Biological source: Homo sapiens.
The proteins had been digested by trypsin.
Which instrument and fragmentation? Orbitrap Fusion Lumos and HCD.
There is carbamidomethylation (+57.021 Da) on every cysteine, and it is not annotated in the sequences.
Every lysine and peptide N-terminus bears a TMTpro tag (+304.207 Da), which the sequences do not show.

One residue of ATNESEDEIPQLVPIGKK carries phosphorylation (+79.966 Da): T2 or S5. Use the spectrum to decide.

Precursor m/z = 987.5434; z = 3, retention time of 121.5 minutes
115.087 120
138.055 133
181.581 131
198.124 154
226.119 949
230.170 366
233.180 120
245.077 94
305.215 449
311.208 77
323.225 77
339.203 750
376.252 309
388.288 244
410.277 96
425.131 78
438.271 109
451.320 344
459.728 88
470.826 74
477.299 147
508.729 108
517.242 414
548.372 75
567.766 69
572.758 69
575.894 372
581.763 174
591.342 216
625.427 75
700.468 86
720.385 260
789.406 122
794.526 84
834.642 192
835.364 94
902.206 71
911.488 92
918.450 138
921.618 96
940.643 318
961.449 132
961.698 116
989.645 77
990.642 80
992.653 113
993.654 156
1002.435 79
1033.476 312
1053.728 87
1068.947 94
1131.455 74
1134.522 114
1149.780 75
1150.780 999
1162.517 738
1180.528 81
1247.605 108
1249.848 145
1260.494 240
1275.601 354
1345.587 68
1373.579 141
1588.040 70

The site is S5: ATNES(ph)EDEIPQLVPIGKK. The observation of b2 at 477.299, b3 at 591.342 and b4 at 720.385 is consistent with S5 and inconsistent with T2.

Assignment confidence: 99%
Peak identities: {"198.124": "int(PQ-CO)", "226.119": "int(PQ)", "245.077": "int(ED)", "305.215": "intact tag", "339.203": "int(IPQ)", "376.252": "b1", "438.271": "int(PQLV)", "451.320": "y1", "470.826": "y3²⁺", "477.299": "b2", "575.894": "y5²⁺", "591.342": "b3", "625.427": "y6²⁺", "700.468": "int(PIGK)", "720.385": "b4", "789.406": "b5-H3PO4", "794.526": "y9²⁺", "918.450": "b6-H3PO4", "940.643": "y3", "1033.476": "b7-H3PO4", "1053.728": "y4", "1131.455": "b7", "1150.780": "y5", "1162.517": "b8-H3PO4", "1249.848": "y6", "1260.494": "b8", "1275.601": "b9-H3PO4", "1345.587": "a9", "1373.579": "b9", "1588.040": "y9"}